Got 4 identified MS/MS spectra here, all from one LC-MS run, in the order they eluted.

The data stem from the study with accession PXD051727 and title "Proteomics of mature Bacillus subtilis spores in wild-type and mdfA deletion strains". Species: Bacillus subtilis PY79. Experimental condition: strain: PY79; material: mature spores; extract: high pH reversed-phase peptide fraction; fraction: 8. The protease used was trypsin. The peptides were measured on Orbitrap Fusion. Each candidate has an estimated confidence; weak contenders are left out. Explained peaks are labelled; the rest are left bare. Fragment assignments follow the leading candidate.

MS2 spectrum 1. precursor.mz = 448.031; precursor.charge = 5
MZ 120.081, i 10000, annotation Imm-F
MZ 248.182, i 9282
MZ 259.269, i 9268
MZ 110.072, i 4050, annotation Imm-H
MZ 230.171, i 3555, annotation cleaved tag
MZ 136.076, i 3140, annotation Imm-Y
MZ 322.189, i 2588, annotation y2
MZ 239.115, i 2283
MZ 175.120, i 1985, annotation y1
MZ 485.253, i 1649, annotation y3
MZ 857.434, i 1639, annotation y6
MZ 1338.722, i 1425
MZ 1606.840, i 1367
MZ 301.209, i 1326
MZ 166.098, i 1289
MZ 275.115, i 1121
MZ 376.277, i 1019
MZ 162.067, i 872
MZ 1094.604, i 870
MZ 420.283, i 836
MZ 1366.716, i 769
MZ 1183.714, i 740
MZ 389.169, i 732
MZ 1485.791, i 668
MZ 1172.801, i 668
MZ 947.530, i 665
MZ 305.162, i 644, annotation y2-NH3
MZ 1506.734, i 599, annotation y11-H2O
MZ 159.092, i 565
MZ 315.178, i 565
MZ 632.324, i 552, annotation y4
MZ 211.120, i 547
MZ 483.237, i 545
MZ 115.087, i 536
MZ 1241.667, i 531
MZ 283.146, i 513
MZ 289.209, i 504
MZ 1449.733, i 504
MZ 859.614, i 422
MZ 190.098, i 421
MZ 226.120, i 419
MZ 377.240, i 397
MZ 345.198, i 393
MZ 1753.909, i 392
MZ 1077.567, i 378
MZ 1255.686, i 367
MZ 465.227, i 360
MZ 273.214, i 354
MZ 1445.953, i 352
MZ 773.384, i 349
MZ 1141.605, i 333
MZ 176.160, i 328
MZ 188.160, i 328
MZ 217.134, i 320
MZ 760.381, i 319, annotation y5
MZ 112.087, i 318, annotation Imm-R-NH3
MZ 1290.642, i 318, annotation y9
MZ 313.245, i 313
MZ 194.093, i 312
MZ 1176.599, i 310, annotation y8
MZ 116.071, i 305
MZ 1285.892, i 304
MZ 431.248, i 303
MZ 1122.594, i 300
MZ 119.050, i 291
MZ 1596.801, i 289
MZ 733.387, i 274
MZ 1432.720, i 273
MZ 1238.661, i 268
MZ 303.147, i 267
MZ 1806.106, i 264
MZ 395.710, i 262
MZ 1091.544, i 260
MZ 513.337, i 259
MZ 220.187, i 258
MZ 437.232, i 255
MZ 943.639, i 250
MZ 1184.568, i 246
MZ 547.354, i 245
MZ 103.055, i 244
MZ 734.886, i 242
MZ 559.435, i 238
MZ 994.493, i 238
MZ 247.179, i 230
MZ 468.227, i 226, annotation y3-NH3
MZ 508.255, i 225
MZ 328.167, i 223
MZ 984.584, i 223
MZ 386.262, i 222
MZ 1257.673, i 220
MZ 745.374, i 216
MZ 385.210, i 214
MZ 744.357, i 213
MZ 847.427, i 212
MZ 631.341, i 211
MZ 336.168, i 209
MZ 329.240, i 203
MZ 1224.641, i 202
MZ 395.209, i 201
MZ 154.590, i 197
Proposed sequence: [TMT6plex]-HTPFFSNYRPQFYFR, confident, 99%
Share of listed intensity explained: 36% | Bond coverage: 8 of 14 | Protein's organism: Bacillus subtilis | Order not shown by the fragments: H1-S6, Y8-R9

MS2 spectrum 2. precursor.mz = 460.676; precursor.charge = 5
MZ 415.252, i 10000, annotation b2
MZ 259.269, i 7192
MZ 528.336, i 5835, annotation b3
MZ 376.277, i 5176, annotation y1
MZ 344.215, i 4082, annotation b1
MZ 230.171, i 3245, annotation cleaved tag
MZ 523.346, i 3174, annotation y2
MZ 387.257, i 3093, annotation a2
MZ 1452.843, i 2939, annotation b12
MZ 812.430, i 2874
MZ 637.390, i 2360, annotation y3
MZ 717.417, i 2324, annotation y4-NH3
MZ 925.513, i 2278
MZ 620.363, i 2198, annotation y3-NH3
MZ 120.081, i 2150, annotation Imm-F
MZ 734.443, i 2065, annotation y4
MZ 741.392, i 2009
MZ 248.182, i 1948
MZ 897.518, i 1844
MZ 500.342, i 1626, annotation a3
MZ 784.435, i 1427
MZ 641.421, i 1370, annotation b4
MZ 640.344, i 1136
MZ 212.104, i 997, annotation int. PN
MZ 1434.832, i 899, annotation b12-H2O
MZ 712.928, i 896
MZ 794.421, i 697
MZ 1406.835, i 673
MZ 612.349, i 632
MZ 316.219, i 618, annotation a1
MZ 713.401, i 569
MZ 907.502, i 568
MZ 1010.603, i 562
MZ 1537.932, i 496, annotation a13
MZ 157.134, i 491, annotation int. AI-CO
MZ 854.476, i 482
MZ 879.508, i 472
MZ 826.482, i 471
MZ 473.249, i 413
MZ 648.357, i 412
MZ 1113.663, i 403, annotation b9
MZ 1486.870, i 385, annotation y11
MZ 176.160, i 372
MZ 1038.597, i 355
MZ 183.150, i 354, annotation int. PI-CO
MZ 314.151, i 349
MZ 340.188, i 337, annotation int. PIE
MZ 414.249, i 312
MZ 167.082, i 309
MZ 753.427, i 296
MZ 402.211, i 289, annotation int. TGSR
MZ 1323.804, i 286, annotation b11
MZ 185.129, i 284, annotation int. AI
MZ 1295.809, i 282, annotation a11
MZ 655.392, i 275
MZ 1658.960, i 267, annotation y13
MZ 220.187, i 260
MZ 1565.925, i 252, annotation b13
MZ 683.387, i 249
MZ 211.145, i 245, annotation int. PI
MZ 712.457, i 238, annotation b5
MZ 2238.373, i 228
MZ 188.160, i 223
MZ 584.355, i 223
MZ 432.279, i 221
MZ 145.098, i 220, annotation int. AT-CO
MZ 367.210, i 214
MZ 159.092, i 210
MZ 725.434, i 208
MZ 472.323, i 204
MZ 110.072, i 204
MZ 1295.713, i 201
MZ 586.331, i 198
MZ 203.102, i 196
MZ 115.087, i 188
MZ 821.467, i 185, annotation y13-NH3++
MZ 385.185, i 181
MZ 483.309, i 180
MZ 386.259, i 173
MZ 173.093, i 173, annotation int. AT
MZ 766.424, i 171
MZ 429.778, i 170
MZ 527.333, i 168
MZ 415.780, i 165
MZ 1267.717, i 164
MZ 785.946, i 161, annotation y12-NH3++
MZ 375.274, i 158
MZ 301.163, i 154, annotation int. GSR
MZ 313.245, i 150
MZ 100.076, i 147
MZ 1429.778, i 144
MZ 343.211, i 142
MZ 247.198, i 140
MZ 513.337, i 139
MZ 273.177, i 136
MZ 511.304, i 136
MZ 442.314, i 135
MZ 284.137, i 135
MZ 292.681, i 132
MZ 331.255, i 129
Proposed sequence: [TMT6plex]-NAIIATGSRPIELPNFK[TMT6plex], confident, 99%
Share of listed intensity explained: 62% | Bond coverage: 13 of 16 | Protein's organism: Bacillus subtilis | Order not shown by the fragments: G7-R9, P10-I11

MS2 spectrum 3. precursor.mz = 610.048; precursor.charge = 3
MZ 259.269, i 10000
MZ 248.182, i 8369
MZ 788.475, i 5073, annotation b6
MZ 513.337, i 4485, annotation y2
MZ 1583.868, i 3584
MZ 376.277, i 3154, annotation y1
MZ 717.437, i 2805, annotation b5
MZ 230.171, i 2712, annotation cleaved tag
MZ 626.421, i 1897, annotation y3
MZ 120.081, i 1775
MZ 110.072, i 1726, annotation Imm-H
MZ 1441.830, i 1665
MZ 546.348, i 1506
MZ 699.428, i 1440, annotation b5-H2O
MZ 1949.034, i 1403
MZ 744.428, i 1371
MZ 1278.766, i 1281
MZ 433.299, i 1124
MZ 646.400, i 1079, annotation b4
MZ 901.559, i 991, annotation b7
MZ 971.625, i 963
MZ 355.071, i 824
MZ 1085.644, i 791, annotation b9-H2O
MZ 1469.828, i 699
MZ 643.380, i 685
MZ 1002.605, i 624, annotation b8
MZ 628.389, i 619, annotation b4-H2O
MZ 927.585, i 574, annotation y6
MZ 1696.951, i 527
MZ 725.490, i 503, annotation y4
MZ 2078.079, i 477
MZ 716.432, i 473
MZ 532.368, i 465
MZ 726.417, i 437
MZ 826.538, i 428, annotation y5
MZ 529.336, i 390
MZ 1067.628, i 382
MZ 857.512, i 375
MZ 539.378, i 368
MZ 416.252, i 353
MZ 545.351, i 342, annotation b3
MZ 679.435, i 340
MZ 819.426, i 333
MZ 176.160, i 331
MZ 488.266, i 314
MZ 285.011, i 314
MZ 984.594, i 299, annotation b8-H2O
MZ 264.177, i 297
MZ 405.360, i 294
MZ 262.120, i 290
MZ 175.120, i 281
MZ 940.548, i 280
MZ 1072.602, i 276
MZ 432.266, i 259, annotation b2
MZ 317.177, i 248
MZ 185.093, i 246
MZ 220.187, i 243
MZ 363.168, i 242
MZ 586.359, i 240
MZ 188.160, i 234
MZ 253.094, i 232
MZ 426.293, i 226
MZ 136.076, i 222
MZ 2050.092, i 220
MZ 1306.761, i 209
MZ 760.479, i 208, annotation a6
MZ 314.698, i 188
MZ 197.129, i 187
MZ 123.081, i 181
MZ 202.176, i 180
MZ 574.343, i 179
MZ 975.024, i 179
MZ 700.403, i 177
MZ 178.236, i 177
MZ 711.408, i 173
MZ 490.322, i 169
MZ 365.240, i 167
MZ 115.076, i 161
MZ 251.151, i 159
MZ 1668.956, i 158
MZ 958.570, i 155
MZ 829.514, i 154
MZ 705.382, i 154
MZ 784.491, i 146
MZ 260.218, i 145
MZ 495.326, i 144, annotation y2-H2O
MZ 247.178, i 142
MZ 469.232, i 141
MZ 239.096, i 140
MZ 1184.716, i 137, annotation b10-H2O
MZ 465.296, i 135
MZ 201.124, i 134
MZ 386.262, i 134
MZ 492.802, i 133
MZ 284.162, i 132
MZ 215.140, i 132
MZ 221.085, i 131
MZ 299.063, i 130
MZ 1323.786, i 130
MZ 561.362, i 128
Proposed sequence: [TMT6plex]-TTLTAAITTVLHK[TMT6plex], confident, 99%
Share of listed intensity explained: 38% | Bond coverage: 11 of 12 | Protein's organism: Bacillus subtilis | Order not shown by the fragments: T1-T2

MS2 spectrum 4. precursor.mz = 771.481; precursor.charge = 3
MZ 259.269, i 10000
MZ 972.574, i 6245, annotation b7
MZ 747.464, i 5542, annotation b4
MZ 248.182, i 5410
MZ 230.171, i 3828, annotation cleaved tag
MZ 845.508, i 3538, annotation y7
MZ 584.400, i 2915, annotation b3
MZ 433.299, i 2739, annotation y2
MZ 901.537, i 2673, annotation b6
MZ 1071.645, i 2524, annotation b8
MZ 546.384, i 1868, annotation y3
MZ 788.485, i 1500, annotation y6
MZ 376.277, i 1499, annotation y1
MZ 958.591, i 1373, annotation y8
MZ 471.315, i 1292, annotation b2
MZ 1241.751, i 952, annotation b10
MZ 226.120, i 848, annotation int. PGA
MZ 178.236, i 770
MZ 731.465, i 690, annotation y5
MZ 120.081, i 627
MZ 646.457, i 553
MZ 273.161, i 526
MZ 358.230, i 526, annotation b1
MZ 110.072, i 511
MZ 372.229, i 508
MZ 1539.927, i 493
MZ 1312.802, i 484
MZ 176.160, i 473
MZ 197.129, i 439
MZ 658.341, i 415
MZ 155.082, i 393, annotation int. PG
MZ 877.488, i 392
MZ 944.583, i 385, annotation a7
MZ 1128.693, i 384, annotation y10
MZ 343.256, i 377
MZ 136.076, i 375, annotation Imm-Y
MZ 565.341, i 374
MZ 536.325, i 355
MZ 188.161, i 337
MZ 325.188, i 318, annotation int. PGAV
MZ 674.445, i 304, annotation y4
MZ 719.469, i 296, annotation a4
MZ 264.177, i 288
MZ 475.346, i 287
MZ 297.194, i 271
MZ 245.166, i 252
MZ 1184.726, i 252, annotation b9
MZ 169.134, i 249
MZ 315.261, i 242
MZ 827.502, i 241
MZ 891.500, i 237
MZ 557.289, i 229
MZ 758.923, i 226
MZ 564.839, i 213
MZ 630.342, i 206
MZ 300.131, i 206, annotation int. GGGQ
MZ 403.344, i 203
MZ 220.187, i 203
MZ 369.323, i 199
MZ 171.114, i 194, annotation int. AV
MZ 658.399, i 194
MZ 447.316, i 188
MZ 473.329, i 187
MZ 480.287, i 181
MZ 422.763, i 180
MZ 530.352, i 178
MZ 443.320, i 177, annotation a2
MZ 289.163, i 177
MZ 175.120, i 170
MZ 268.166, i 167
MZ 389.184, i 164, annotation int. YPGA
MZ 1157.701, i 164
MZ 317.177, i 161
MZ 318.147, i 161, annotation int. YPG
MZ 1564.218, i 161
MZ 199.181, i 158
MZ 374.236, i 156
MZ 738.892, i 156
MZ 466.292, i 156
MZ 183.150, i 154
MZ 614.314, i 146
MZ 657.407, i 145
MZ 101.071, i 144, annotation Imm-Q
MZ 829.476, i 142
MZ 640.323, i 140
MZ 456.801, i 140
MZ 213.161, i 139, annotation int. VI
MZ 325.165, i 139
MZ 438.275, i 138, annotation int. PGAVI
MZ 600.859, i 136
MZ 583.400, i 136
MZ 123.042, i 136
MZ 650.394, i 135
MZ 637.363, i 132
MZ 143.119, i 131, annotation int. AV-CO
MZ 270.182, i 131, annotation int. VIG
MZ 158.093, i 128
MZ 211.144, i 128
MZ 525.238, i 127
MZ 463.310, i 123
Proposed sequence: [TMT6plex]-QIIYPGAVIGIIGGGQLGK[TMT6plex], fairly confident, 90%
Share of listed intensity explained: 59% | Bond coverage: 17 of 18 | Protein's organism: Bacillus subtilis | Order not shown by the fragments: P5-G6